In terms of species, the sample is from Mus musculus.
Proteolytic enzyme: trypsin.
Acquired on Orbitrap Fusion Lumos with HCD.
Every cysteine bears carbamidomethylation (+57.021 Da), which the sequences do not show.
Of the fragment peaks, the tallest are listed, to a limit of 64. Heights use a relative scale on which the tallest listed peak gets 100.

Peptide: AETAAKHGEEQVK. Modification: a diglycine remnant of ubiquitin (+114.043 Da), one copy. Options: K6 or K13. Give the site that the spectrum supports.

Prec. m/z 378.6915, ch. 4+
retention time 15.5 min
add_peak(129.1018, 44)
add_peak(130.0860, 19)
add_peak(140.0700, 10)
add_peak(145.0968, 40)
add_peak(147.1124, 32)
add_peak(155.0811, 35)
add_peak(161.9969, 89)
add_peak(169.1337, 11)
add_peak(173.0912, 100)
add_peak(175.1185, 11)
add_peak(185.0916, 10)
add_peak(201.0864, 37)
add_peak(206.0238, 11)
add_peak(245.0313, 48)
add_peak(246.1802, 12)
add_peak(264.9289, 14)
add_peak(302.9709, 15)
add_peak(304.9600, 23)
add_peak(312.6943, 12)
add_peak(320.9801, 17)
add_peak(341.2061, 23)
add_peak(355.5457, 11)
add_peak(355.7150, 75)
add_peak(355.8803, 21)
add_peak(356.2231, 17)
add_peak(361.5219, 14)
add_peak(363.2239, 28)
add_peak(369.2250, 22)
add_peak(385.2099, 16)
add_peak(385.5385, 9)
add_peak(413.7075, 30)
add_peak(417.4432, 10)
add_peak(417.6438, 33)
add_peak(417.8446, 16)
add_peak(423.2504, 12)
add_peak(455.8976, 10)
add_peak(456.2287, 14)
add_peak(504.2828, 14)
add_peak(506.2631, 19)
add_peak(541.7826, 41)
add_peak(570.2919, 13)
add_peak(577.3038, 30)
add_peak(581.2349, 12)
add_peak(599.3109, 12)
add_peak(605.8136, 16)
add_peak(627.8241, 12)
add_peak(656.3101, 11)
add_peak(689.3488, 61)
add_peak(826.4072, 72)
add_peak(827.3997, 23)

The assignment to K6 agrees with y1 at 147.1124, y6 at 689.3488 and y7 at 826.4072, while the assignment to K13 does not. Answer: K6 (AETAAK(gg)HGEEQVK).

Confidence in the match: 0.99
Peak identities: 129.10 -> y1-H2O | 130.09 -> y1-NH3 | 147.11 -> y1 | 173.09 -> a2 | 201.09 -> b2 | 246.18 -> y2 | 413.71 -> y7 2+ | 570.29 -> y9 2+ | 605.81 -> y10 2+ | 689.35 -> y6 | 826.41 -> y7